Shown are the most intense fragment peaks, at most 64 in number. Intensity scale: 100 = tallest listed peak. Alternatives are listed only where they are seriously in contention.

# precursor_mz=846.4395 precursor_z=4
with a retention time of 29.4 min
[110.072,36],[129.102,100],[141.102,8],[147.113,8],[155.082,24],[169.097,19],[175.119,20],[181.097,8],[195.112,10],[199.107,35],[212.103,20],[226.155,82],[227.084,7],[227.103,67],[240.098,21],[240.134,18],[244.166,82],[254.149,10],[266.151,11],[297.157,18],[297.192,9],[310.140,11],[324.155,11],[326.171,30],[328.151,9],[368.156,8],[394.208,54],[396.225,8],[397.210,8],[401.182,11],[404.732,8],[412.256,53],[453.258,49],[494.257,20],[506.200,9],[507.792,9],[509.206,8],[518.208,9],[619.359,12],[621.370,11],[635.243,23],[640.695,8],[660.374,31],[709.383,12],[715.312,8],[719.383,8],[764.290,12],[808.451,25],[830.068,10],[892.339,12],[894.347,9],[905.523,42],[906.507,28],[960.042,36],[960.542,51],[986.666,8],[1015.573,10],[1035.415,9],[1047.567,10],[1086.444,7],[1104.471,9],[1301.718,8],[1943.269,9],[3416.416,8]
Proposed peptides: {"QEQHEEEKTPEVPPAQPKPGVAAPPEVAPAPK": "fairly confident, 90%"}
Molecular formula: C150H236N40O49
Monoisotopic mass: 3381.7205 Da
Error: +2.5 ppm
Explained intensity: 63%
Cleavages seen: 7 of 31
Organism: Homo sapiens
Peak labels: Imm-H = 110.072, y1-H2O = 129.102, y1 = 147.113, y2-H2O = 226.155, b2-H2O = 240.098, int. AAP = 240.134, y2 = 244.166, int. PGV = 254.149, int. PPA = 266.151, int. PAQ = 297.157, y3-H2O = 297.192, int. TPE-H2O = 310.140, int. PPE = 324.155, int. PEV = 326.171, int. TPE = 328.151, b3-H2O = 368.156, int. PPAQ = 394.208, int. PGVAA = 396.225, int. PEVA = 397.210, y8 2+ = 404.732, y4 = 412.256, y9 2+ = 453.258, int. PPEVA = 494.257, b4-NH3 = 506.200, int. PPAQPK = 619.359, b5-NH3 = 635.243, b6-NH3 = 764.290, y8 = 808.451, b7-H2O = 892.339, y20 2+ = 960.042, y20 2+ isotope = 960.542, y26 2+ = 1301.718

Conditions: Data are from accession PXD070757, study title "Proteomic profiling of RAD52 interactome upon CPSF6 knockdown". The sample is from Homo sapiens. Sample details: strain: HEK293T; material: cells; genotype: control shRNA; treatment: RAD52-FLAG bait; extract: anti-FLAG immunoprecipitation. Protease used: trypsin. MS instrument: Q Exactive | fragmentation: HCD.